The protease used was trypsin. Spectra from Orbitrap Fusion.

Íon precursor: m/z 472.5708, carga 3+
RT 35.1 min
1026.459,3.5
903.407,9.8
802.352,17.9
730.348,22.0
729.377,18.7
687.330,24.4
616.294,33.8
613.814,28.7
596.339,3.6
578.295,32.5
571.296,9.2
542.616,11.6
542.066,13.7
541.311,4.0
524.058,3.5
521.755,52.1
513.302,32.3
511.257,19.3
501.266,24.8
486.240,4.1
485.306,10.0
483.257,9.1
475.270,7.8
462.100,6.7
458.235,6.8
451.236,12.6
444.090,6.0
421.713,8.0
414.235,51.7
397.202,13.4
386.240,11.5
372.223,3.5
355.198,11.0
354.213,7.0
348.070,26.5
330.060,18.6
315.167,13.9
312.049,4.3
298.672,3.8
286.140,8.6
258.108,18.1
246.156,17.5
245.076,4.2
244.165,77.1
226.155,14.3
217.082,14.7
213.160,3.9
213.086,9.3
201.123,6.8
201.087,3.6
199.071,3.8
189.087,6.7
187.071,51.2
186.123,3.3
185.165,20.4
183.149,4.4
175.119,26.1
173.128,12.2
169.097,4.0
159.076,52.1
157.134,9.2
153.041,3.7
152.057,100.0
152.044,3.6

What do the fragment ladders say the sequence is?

The precursor sits at m/z 472.5708 with charge 3+, so the neutral mass is 1414.691 Da.

Start at 19.018 (water plus a proton) and follow the y series from the C-terminus:
y2 244.165: +225.147 = possibly K + P (order not shown)
y3 372.223: +128.058 = Q
y4 501.266: +129.043 = E
y5 616.294: +115.028 = D
y6 687.330: +71.036 = A
y7 802.352: +115.022 = D
y8 903.407: +101.055 = T
Last y ion to MH+: 512.29 = a gap, left open

Take a proton (1.007) as the start and read the b series from the N-terminus:
b2 186.123: +185.116 = possibly G + K (order not shown)
b3 315.167: +129.044 = E
b4 414.235: +99.068 = V
b5 513.302: +99.067 = V
b7 729.377: +216.075 = possibly D + T, or E + S (order not shown)

So far the sequence reads [gap 185.116]EVVTDADEQ[gap 225.147], with masses in place of the unread parts.

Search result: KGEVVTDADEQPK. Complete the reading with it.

- KG: calculated 185.116, observed 185.116
- PK: calculated 225.148, observed 225.147
Total: 1414.694 Da calculated, 1414.691 Da from the precursor.

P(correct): 99%
Marked peaks:
169.097  b2-NH3
186.123  b2
226.155  y2-H2O
244.165  y2
286.140  internal-GEV
298.672  b6-H2O++
315.167  b3
354.213  y3-H2O
355.198  y3-NH3
372.223  y3
386.240  a4
414.235  b4
483.257  y4-H2O
485.306  a5
501.266  y4
513.302  b5
596.339  b6-H2O
616.294  y5
687.330  y6
729.377  b7
802.352  y7
903.407  y8